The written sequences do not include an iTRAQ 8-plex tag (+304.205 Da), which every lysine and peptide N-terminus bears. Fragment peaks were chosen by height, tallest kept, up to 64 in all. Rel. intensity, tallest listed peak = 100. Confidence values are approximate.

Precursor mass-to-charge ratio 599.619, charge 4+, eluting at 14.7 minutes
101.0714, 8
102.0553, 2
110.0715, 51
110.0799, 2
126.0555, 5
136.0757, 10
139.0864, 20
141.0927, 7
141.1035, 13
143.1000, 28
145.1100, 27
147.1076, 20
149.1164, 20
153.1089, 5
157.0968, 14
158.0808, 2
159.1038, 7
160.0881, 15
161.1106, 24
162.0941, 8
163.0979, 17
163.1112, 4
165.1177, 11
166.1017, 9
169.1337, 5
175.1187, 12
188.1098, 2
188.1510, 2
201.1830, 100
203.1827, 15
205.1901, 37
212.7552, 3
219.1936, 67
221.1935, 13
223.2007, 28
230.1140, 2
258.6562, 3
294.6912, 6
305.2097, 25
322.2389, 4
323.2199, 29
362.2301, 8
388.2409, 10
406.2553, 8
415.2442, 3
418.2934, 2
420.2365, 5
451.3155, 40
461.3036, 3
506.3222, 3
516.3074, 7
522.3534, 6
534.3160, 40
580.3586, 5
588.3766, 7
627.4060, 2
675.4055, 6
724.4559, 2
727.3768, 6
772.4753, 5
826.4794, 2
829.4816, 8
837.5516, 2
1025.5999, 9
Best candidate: TQPPPKLPVGPSHK
Assignment confidence: 0.99
PTMs: only the fixed ones
Chemical formula: C89[13C]21H183N28[15N]3O27
Explained intensity: 26%
Backbone bonds with an ion: 7 of 13
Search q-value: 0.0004
From protein: NADH dehydrogenase [ubiquinone] 1 alpha subcomplex subunit 7 (A0A3Q1G1A6)
Position in protein: 35-48
Observed mass: 2394.447 Da
Interpreted peaks:
101.0714, 8 immonium Q
102.0553, 2 unassigned
110.0715, 51 immonium H
110.0799, 2 unassigned
126.0555, 5 unassigned
136.0757, 10 unassigned
139.0864, 20 unassigned
141.0927, 7 unassigned
141.1035, 13 unassigned
143.1000, 28 unassigned
145.1100, 27 unassigned
147.1076, 20 unassigned
149.1164, 20 unassigned
153.1089, 5 unassigned
157.0968, 14 unassigned
158.0808, 2 unassigned
159.1038, 7 unassigned
160.0881, 15 unassigned
161.1106, 24 unassigned
162.0941, 8 unassigned
163.0979, 17 unassigned
163.1112, 4 unassigned
165.1177, 11 unassigned
166.1017, 9 unassigned
169.1337, 5 unassigned
175.1187, 12 unassigned
188.1098, 2 unassigned
188.1510, 2 unassigned
201.1830, 100 unassigned
203.1827, 15 unassigned
205.1901, 37 unassigned
212.7552, 3 unassigned
219.1936, 67 unassigned
221.1935, 13 unassigned
223.2007, 28 unassigned
230.1140, 2 unassigned
258.6562, 3 unassigned
294.6912, 6 y2^2
305.2097, 25 whole tag
322.2389, 4 unassigned
323.2199, 29 unassigned
362.2301, 8 unassigned
388.2409, 10 unassigned
406.2553, 8 b1
415.2442, 3 y5^2
418.2934, 2 unassigned
420.2365, 5 unassigned
451.3155, 40 y1
461.3036, 3 unassigned
506.3222, 3 a2
516.3074, 7 b2-H2O
522.3534, 6 unassigned
534.3160, 40 b2
580.3586, 5 unassigned
588.3766, 7 y2
627.4060, 2 int(PPK)
675.4055, 6 y3
724.4559, 2 unassigned
727.3768, 6 unassigned
772.4753, 5 unassigned
826.4794, 2 unassigned
829.4816, 8 y5
837.5516, 2 int(PPPKL)
1025.5999, 9 y7

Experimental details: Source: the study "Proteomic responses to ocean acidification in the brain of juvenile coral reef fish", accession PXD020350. organism=Acanthochromis polyacanthus. Digest: trypsin. Acquisition was done on Q Exactive HF.